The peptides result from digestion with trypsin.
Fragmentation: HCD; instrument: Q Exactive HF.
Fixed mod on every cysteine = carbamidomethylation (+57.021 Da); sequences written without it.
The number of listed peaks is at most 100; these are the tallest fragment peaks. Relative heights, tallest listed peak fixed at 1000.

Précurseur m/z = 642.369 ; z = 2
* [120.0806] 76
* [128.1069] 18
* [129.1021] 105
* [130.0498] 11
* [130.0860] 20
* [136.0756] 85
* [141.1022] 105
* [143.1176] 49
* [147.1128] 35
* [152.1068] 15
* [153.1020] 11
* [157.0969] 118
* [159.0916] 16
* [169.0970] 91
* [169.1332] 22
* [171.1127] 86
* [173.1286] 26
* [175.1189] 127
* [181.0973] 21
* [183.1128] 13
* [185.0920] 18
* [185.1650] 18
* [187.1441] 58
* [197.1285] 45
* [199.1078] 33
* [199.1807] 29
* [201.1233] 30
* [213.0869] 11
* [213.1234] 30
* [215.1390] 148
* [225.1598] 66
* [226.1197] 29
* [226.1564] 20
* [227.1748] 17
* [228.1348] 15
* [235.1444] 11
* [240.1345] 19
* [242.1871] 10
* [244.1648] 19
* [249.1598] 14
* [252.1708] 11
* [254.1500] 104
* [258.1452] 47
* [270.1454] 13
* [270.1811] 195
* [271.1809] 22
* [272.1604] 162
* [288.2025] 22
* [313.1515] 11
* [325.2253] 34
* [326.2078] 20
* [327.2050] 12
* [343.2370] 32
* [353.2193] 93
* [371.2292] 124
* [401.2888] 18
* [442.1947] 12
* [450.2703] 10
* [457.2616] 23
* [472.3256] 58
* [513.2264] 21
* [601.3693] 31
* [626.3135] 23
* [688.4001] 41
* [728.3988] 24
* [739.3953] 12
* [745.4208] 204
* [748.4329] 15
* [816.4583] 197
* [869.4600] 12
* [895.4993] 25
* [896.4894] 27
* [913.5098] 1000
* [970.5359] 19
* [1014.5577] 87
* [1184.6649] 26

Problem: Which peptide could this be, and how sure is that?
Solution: VGLTPAGSEALIR
Confidence: almost certain, 99%

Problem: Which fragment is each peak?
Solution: y1 175.1189; y2 288.2025; y3 401.2888; y4 472.3256; y5 601.3693; y6 688.4001; y7 745.4208; y8 816.4583; y9 913.5098; y9++ 457.2616; y10 1014.5577; y12 1184.6649; b2 157.0969; b3 270.1811; b4 371.2292; y7-NH3 728.3988; y9-H2O 895.4993; y9-NH3 896.4894; b3-H2O 252.1708; b4-H2O 353.2193; b5-H2O 450.2703; a2 129.1021; a3 242.1871; a4 343.2370; internal PA-CO 141.1022; internal GL-CO 143.1176; internal PA 169.0970; internal GL 171.1127; internal TP-H2O 181.0973; internal LT-CO 187.1441; internal LT-H2O 197.1285; internal TP 199.1078; internal LI-CO 199.1807; internal LT 215.1390; internal PAG 226.1197; internal LI 227.1748; internal GLT-H2O 254.1500; internal TPA 270.1454; internal GLT 272.1604; internal PAGS 313.1515; internal PAGSE 442.1947

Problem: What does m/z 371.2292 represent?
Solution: The ion b4 gives the peak at m/z 371.2292; it corresponds to the first 4 residues (VGLT), charge 1+.

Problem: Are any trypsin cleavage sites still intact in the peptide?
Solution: No missed cleavages.

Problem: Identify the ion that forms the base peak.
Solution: The ion at m/z 913.5098 is y9, corresponding to the last 9 residues (PAGSEALIR), charge 1+.